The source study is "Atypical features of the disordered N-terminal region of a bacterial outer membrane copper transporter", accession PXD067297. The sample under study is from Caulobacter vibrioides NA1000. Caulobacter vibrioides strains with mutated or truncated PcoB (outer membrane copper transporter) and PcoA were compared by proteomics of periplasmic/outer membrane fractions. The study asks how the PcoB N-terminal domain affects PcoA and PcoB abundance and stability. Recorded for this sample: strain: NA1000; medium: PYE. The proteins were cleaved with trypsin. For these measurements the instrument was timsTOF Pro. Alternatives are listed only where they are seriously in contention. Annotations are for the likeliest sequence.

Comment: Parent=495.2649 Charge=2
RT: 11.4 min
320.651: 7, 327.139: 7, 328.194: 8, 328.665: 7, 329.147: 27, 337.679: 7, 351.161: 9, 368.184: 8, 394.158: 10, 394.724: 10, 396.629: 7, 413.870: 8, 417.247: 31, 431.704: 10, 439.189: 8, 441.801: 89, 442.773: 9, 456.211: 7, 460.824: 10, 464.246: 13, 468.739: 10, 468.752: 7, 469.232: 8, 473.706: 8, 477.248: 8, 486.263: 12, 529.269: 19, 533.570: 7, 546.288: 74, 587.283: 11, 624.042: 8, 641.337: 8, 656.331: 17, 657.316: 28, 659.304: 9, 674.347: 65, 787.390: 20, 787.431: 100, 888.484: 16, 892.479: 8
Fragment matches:
  417.247 y(4)
  546.288 y(5) +E
  674.347 y(6) +Q
  337.679 y(6)++
  787.431 y(7) +L
  888.484 y(8) +T
  529.269 y(5)-NH3
  656.331 y(6)-H2O
  657.316 y(6)-NH3
  486.263 p-H2O++
  329.147 int. QEA
Rank 1: TTLQEAQAK, 0.99
Modified residues: none
Elemental formula: C41H72N12O16
Monoisotopic mass: 988.5189 Da
Intensity explained: 54%
Backbone bonds with an ion: 5 of 8
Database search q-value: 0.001
Protein match: Serine--tRNA ligase (serS, B8GX53)
Residues: 42-50
Organism: Caulobacter vibrioides
Observed mass: 988.515 Da
Residues whose order the peaks leave open: A6-K9